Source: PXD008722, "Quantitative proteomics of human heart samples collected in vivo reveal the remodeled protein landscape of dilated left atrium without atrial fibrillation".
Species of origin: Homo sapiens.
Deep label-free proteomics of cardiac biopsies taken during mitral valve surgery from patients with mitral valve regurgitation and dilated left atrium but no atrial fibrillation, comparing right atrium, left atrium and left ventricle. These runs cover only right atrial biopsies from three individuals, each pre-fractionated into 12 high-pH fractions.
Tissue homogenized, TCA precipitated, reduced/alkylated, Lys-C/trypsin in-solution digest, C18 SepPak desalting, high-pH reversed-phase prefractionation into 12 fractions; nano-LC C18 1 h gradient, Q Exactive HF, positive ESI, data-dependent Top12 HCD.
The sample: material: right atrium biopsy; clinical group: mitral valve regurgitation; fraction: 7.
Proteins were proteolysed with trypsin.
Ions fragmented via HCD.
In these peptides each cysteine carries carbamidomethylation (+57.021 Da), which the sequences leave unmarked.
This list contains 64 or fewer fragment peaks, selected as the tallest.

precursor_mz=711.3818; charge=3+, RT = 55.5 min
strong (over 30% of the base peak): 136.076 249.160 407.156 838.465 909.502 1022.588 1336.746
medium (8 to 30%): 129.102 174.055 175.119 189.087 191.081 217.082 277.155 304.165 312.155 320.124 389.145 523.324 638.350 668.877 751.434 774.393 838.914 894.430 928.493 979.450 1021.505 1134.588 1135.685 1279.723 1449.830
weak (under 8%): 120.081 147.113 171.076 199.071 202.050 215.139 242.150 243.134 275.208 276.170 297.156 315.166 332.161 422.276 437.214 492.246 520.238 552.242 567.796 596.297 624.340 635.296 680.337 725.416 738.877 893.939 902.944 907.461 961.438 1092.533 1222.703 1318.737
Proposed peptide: LYSTW[Dioxidation]IGGSILASLDTFKK [very likely]
Modified residues: dioxidation on W5
Molecular formula: C99H154N22O30
Calculated monoisotopic mass: 2131.1201 Da
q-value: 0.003
Annotated peaks:
immonium F 120.081
y1-H2O 129.102
immonium Y 136.076
y1 147.113
int(ST-H2O) 171.076
int(ST) 189.087
int(DT-H2O) 199.071
int(DT) 217.082
a2 249.160
y2 275.208
int(FK) 276.170
b2 277.155
int(W[Dioxidation]I-CO) 304.165
int(IGGS) 315.166
int(TW[Dioxidation]) 320.124
int(W[Dioxidation]I) 332.161
int(STW[Dioxidation]-H2O) 389.145
int(STW[Dioxidation]) 407.156
y3 422.276
int(DTFK) 492.246
int(STW[Dioxidation]I) 520.238
y4 523.324
y5 638.350
y13(2+) 668.877
y14(2+) 725.416
y6 751.434
y7 838.465
y8 909.502
y17(2+) 928.493
b9-H2O 979.450
y9 1022.588
b10-H2O 1092.533
y11 1222.703
y12 1279.723
y13-H2O 1318.737
y13 1336.746
y14 1449.830